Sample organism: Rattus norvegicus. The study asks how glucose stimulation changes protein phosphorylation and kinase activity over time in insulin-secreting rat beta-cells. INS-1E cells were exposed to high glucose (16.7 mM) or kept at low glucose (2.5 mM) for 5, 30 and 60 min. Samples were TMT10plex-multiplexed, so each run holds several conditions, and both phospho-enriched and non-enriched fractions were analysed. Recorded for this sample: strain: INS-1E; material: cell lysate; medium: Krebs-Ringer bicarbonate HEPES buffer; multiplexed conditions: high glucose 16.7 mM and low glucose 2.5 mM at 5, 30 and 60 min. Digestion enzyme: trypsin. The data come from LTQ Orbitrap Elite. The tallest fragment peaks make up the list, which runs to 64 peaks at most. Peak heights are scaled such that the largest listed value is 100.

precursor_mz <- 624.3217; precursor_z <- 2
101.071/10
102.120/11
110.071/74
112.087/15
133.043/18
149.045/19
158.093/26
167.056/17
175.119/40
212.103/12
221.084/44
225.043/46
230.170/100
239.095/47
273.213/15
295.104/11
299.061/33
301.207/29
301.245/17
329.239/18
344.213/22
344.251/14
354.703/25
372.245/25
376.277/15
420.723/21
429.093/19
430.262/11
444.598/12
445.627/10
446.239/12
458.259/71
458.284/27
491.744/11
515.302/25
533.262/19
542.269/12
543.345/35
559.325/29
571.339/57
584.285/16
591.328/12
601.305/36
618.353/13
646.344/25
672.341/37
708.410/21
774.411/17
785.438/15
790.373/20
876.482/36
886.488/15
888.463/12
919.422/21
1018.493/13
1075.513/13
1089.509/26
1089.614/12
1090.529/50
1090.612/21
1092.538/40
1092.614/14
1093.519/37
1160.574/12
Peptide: [TMT6plex]-VEGMQNQGR
Match probability: 0.90
Close rivals: n/a
Mods: a TMT 6/10/11-plex tag on the N-terminus | Monoisotopic mass: 1246.6291 Da | Error: -0.2 ppm | Explained intensity: 23% | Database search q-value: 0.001 | Source protein: Ribosome-binding protein 1 (Rrbp1, F1M853) | Location: 522-530 | Protein's organism: Rattus norvegicus
What each peak is: 230.17 [whole tag]; 175.12 [y1]; 458.28 [b2]; 158.09 [y1-NH3]; 646.34 [b4]; 515.30 [b3]; 919.42 [y8]; 790.37 [y7]; 329.24 [b1]; 301.25 [a1]; 774.41 [b5]; 112.09 [Imm-R-NH3]; 618.35 [a4]; 101.07 [Imm-Q]